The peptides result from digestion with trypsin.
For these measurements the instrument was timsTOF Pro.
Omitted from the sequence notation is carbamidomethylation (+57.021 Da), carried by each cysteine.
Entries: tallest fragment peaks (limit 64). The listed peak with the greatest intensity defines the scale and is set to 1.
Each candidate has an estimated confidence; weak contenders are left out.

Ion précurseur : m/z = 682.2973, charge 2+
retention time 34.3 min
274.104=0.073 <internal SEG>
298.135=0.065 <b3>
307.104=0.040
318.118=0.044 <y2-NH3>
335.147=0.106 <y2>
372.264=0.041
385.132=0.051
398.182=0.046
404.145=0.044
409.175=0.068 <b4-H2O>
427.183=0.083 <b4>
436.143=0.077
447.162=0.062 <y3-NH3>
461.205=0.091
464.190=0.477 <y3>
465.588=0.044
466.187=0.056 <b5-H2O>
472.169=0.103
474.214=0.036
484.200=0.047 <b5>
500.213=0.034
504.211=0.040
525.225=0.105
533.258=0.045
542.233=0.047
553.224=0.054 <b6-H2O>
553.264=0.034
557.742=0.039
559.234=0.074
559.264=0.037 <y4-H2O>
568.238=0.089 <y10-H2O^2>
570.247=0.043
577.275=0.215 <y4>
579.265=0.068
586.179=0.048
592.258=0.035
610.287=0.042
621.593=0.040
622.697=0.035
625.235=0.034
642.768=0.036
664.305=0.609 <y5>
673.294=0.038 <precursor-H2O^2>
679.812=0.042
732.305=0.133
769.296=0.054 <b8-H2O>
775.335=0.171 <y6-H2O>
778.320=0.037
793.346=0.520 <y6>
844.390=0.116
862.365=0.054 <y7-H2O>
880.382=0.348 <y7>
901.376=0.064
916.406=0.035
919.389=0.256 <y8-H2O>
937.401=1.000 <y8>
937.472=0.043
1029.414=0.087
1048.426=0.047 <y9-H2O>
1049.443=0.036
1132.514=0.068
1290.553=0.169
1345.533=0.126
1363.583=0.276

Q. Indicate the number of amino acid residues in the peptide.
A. Residue count: 12.

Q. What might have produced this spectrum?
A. (pyro)-QVSEGSESIECR, fairly high

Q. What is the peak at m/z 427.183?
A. At m/z 427.183 the ion is b4, which denotes the first 4 residues (QVSE), charge 1+.

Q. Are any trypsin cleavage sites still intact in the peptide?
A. Missed sites: 0.

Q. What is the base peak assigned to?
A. m/z 937.401 is labelled y8, which refers to the last 8 residues (GSESIECR), charge 1+.